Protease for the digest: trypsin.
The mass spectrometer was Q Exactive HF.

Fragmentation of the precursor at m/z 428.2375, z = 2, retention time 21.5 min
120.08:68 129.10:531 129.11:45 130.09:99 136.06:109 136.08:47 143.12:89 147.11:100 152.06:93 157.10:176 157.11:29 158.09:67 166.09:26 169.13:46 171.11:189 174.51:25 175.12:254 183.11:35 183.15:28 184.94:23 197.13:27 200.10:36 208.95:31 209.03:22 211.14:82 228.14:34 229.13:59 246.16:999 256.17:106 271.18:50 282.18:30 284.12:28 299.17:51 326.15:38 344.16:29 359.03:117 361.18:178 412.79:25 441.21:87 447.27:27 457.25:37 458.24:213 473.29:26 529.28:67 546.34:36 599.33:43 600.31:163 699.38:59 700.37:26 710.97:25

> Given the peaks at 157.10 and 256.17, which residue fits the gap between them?
The peaks are 99.07 apart, matching valine (V) with residue mass 99.07.

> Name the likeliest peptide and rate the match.
GVVAAPN(deam)AR, 0.99

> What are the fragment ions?
129.10 -> a2, 129.11 -> immonium R, 143.12 -> int VA-CO, 157.10 -> b2, 157.11 -> y1-H2O, 158.09 -> y1-NH3, 171.11 -> int VA, 175.12 -> y1, 229.13 -> y2-NH3, 246.16 -> y2, 256.17 -> b3, 284.12 -> int APN(deam), 344.16 -> y3-NH3, 361.18 -> y3, 441.21 -> y4-NH3, 458.24 -> y4, 529.28 -> y5, 600.31 -> y6, 699.38 -> y7

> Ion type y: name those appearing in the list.
y1, y2, y3, y4, y5, y6 and y7.

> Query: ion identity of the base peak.
Ion: y2. m/z: 246.16. Corresponds to the last 2 residues (AR), charge 1+.

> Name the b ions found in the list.
b2 and b3.

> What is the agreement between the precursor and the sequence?
The error is -0.7 ppm, given a calculated m/z of 428.2378.